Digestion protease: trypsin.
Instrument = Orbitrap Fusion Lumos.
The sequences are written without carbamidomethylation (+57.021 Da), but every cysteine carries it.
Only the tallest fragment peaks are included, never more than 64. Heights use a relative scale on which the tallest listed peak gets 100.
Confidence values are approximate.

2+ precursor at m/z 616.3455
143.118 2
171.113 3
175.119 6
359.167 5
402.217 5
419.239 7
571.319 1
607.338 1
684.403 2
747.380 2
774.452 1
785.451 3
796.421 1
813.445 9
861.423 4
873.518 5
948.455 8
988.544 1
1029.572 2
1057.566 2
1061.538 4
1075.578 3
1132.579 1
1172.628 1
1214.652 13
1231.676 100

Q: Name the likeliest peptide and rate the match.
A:
* RSDVLLEPFR: 99%

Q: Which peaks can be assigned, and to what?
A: y(1) 175.119 | y(3) 419.239 | y(6) 774.452 | y(7) 873.518 | y(8) 988.544 | y(9) 1075.578 | b(3) 359.167 | b(5) 571.319 | b(6) 684.403 | b(7) 813.445 | b(9) 1057.566 | y(3)-NH3 402.217 | b(7)-NH3 796.421 | a(7) 785.451 | a(9) 1029.572 | prec-H2O 2+ 607.338 | prec 1231.676

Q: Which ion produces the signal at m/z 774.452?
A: The peak at m/z 774.452 is y(6): the last 6 residues (LLEPFR), charge 1+.

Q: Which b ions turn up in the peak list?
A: b3, b5, b6, b7 and b9.

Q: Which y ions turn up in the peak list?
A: y1, y3, y6, y7, y8 and y9.

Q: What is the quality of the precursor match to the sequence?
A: Calculated m/z 616.3433 implies an error of +3.6 ppm.